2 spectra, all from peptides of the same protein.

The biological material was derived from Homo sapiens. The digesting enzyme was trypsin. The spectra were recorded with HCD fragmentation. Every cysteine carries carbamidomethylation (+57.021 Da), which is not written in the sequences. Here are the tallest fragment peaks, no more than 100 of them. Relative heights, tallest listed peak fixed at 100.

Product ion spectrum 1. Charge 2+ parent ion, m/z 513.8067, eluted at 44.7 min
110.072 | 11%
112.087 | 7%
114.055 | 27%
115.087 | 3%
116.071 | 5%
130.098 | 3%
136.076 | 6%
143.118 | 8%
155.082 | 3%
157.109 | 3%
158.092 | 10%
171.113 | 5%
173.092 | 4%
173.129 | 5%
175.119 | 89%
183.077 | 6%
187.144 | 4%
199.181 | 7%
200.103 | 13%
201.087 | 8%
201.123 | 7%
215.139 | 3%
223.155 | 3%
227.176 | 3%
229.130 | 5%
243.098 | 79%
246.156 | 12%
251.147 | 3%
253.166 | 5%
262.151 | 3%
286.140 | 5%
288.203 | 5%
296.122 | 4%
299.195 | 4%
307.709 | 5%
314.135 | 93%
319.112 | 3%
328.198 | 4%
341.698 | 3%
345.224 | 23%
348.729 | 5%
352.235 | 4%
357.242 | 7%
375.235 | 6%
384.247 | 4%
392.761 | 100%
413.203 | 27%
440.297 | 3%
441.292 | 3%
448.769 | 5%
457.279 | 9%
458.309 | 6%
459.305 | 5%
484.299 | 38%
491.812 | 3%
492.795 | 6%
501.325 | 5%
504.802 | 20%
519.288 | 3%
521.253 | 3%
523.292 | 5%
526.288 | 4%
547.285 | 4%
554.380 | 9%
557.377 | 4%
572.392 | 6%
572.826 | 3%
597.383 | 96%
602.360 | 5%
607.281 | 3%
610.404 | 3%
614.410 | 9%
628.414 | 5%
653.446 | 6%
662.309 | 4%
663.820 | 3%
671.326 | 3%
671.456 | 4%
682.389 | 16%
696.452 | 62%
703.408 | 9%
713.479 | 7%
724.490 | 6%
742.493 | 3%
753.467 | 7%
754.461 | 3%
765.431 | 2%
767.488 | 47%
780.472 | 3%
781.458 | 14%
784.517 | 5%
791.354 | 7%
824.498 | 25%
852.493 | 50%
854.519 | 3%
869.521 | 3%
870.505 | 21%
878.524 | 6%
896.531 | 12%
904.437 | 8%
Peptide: (ac)-AEAVLRVAR [confident]
Assigned peaks:
175.119 → y1
246.156 → y2
345.224 → y3
501.325 → y4
614.410 → y5
307.709 → y5(2+)
713.479 → y6
357.242 → y6(2+)
784.517 → y7
392.761 → y7(2+)
457.279 → y8(2+)
114.055 → b1
243.098 → b2
314.135 → b3
413.203 → b4
526.288 → b5
682.389 → b6
341.698 → b6(2+)
781.458 → b7
852.493 → b8
157.109 → y1-H2O
158.092 → y1-NH3
229.130 → y2-NH3
328.198 → y3-NH3
484.299 → y4-NH3
597.383 → y5-NH3
299.195 → y5-NH3(2+)
696.452 → y6-NH3
348.729 → y6-NH3(2+)
767.488 → y7-NH3
384.247 → y7-NH3(2+)
896.531 → y8-NH3
448.769 → y8-NH3(2+)
296.122 → b3-H2O
286.140 → a3
753.467 → a7
824.498 → a8
504.802 → precursor-H2O(2+)
143.118 → internal AV-CO
171.113 → internal AV
173.092 → internal EA-CO
183.077 → internal EA-H2O
201.087 → internal EA
440.297 → internal AVLR
112.087 → imm R-NH3

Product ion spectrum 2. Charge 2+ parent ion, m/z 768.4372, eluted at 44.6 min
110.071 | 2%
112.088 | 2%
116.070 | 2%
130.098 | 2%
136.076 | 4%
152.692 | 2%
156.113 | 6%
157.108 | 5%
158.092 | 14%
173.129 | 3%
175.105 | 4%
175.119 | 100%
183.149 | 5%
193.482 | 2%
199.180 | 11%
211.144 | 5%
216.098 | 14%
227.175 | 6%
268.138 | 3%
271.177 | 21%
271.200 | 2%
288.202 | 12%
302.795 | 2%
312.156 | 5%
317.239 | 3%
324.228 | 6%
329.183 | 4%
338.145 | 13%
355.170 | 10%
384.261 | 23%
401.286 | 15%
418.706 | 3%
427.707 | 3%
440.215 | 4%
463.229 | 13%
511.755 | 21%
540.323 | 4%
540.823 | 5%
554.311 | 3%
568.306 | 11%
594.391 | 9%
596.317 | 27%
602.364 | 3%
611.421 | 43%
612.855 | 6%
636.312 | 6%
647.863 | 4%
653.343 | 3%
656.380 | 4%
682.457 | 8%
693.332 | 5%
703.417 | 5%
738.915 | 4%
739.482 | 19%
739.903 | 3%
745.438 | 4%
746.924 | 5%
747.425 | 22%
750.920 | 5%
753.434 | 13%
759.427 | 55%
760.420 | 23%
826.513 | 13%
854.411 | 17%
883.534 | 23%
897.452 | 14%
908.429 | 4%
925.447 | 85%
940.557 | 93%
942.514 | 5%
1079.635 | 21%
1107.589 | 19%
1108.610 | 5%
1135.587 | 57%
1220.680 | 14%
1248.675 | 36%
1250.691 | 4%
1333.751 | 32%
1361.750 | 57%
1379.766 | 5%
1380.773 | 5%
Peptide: (pyro)-QLSQRGGSGAPILLR [confident]
Assigned peaks:
175.119 → y1
288.202 → y2
401.286 → y3
611.421 → y5
682.457 → y6
739.482 → y7
826.513 → y8
883.534 → y9
940.557 → y10
612.855 → y12(2+)
656.380 → y13(2+)
312.156 → b3
440.215 → b4
596.317 → b5
653.343 → b6
854.411 → b9
427.707 → b9(2+)
925.447 → b10
463.229 → b10(2+)
511.755 → b11(2+)
1135.587 → b12
568.306 → b12(2+)
1248.675 → b13
1361.750 → b14
157.108 → y1-H2O
158.092 → y1-NH3
271.177 → y2-NH3
384.261 → y3-NH3
594.391 → y5-NH3
1079.635 → y11-NH3
540.323 → y11-NH3(2+)
647.863 → y13-NH3(2+)
636.312 → b6-NH3
693.332 → b7-NH3
418.706 → b9-H2O(2+)
908.429 → b10-NH3
897.452 → a10
1107.589 → a12
1220.680 → a13
1333.751 → a14
759.427 → precursor-H2O(2+)
183.149 → internal PI-CO
199.180 → internal IL-CO
211.144 → internal PI
216.098 → internal SQ
227.175 → internal IL
324.228 → internal PIL
329.183 → internal LSQ
112.088 → imm R-NH3

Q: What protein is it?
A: Persulfide dioxygenase ETHE1, mitochondrial (ETHE1, O95571).

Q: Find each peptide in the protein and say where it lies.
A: AEAVLRVAR (2-10), QLSQRGGSGAPILLR (12-26).

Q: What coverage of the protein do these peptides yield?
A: They cover 24 of 254 residues (9%).